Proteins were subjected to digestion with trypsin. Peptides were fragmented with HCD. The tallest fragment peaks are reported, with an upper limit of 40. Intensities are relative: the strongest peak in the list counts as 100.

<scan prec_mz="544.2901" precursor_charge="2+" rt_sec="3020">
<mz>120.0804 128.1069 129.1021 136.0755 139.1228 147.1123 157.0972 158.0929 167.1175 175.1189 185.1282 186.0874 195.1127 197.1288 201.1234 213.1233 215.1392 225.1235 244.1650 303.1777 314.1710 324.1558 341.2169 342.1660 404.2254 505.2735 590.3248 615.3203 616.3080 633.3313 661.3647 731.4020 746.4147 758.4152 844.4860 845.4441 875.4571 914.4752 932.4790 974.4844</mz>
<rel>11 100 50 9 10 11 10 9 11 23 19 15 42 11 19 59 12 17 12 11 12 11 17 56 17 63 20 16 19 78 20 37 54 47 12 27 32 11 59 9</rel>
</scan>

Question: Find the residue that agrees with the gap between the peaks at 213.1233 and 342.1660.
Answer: A gap of 129.0427 fits glutamate (E), residue mass 129.0426.

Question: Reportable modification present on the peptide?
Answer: Yes. Present: acetylation on the N-terminus.

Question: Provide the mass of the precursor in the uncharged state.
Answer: 1086.566 Da, calculated as (m/z − 1.00728) × 2.

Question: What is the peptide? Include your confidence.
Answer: [+42.0106]-LGELQTTAGR 99%

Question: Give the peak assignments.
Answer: 128.1069 a1 | 158.0929 y1-NH3 | 175.1189 y1 | 185.1282 a2 | 195.1127 b2-H2O | 213.1233 b2 | 303.1777 y3 | 314.1710 a3 | 324.1558 b3-H2O | 342.1660 b3 | 404.2254 y4 | 505.2735 y5 | 615.3203 y6-H2O | 616.3080 y6-NH3 | 633.3313 y6 | 746.4147 y7 | 875.4571 y8 | 914.4752 y9-H2O | 932.4790 y9

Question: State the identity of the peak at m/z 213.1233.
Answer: m/z 213.1233 is identified as b2, representing the first 2 residues (LG), charge 1+.

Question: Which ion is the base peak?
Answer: m/z 128.1069 is identified as a1, representing the first residue (L), charge 1+, minus CO.